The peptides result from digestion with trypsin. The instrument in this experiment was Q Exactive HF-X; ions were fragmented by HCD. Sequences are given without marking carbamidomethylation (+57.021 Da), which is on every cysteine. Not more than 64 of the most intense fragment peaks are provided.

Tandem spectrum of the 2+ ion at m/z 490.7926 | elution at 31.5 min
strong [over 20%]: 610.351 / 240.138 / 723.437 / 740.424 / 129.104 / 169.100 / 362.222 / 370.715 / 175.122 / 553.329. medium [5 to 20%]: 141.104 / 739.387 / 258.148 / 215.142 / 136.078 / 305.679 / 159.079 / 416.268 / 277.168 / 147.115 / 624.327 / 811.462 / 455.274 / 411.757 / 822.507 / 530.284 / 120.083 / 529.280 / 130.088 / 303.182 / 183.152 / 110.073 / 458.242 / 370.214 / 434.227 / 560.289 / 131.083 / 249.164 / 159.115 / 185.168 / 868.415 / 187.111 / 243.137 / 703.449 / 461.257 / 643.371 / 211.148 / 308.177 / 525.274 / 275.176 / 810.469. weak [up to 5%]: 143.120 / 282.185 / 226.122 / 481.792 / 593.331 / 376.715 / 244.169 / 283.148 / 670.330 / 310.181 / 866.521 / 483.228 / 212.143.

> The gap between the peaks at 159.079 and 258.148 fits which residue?
Difference 99.069, in line with valine (V) (residue mass 99.068).

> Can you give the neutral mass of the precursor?
Neutral mass = 2 × (m/z − 1.00728) = 979.571 Da.

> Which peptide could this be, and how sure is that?
ASVLGHIQR (0.99)

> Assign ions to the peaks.
- 175.122: y1
- 303.182: y2
- 416.268: y3
- 553.329: y4
- 277.168: y4++
- 610.351: y5
- 305.679: y5++
- 723.437: y6
- 362.222: y6++
- 822.507: y7
- 411.757: y7++
- 455.274: y8++
- 159.079: b2
- 258.148: b3
- 240.138: b3-H2O
- 131.083: a2
- 481.792: precursor-H2O++
- 159.115: internal SV-CO
- 169.100: internal SV-H2O
- 187.111: internal SV
- 308.177: internal LGH
- 110.073: imm H

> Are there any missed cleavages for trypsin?
No, none.

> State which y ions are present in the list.
y1, y2, y3, y4, y5, y6, y7 and y8.

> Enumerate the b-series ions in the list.
b2 and b3.